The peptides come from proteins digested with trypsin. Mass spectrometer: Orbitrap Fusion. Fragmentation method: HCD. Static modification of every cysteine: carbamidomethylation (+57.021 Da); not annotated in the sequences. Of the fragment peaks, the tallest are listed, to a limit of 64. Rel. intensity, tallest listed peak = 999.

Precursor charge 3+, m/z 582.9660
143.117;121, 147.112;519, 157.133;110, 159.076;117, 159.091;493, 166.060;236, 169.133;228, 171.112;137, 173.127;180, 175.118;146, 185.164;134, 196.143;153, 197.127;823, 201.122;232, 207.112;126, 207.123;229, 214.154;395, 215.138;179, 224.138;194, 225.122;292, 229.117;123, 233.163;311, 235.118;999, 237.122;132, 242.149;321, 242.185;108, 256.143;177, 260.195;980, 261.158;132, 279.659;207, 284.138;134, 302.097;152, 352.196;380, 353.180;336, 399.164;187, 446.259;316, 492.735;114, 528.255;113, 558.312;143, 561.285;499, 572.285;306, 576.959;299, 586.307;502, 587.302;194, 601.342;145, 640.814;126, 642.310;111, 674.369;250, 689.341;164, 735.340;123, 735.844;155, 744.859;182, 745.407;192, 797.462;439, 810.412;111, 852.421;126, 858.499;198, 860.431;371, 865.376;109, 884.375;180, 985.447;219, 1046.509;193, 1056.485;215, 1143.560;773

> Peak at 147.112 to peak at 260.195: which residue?
That is a gap of 113.083, so it matches leucine or isoleucine (L/I) (residue mass 113.084).

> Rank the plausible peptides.
QLQPHPWDALDAN(deam)LK, confident

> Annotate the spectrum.
y1 = 147.11 | y2 = 260.20 | y4 = 446.26 | y5 = 561.29 | y6 = 674.37 | y7 = 745.41 | y8 = 860.43 | y9 = 1046.51 | y10 = 1143.56 | y10++ = 572.29 | y11++ = 640.81 | y12++ = 689.34 | b2 = 242.15 | y2-H2O = 242.19 | y13-NH3++ = 744.86 | b2-H2O = 224.14 | b2-NH3 = 225.12 | b3-H2O = 352.20 | b3-NH3 = 353.18 | b5-H2O = 586.31 | b8-NH3 = 985.45 | b8-H2O++ = 492.74 | b9-NH3 = 1056.49 | b9-H2O++ = 528.26 | b11-H2O++ = 642.31 | b13-H2O++ = 735.34 | a2 = 214.15 | precursor-H2O+++ = 576.96 | internal LD-CO = 201.12 | internal PH-CO = 207.12 | internal LD = 229.12 | internal PH = 235.12 | internal PW-CO = 256.14 | internal PW = 284.14 | internal DAN(deam) = 302.10 | internal PWD = 399.16 | Imm-W = 159.09 | b13-H2O++ isotope = 735.84

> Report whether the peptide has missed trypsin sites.
No missed cleavages.

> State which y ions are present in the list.
y1, y2, y4, y5, y6, y7, y8, y9, y10, y11 and y12.